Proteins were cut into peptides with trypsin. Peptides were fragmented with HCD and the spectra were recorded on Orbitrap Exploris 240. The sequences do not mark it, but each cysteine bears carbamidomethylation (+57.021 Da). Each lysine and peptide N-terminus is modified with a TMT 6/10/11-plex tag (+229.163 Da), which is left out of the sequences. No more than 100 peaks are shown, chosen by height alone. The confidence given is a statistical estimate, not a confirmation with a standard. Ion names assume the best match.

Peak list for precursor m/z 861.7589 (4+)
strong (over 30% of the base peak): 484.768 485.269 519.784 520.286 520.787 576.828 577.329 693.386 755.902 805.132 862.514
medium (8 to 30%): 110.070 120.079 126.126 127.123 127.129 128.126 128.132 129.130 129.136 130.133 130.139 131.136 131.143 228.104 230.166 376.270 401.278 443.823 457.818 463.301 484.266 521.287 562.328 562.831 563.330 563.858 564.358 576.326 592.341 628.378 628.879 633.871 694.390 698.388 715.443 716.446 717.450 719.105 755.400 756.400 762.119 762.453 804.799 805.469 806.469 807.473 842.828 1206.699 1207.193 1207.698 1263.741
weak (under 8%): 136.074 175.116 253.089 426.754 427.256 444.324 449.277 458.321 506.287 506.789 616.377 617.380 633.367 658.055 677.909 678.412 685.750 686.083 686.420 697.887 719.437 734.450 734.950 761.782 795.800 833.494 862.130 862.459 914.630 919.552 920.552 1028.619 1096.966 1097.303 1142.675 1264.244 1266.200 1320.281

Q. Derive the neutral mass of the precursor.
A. 3443.006 Da, found by subtracting 1.00728 from the m/z and multiplying the difference by 4.

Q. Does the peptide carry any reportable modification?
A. Negative.

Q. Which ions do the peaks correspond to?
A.
mz,ion
126.13,reporter ion
127.12,reporter ion
127.13,reporter ion
128.13,reporter ion
128.13,reporter ion
129.13,reporter ion
129.14,reporter ion
130.13,reporter ion
130.14,reporter ion
131.14,reporter ion
131.14,reporter ion
230.17,intact tag
376.27,y1
401.28,b3++
457.82,b4++
458.32,b4++ iso1
463.30,y2
563.86,b6++
564.36,b6++ iso1
592.34,y3
628.38,b7++
628.88,b7++ iso1
677.91,b8++
678.41,b8++ iso1
685.75,b12+++
686.08,b12+++ iso1
686.42,b12+++ iso2
693.39,y4
694.39,y4 iso1
734.45,b9++
734.95,b9++ iso1
761.78,b14+++
804.80,b15+++
805.13,b15+++ iso1
805.47,b15+++ iso2
806.47,y5
807.47,y5 iso1
914.63,b4
919.55,y6
920.55,y6 iso1
1206.70,b15++
1207.19,b15++ iso1
1207.70,b15++ iso2

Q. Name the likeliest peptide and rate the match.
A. LKTLPDEVLTKEVEELILTESK (very strong, 99%)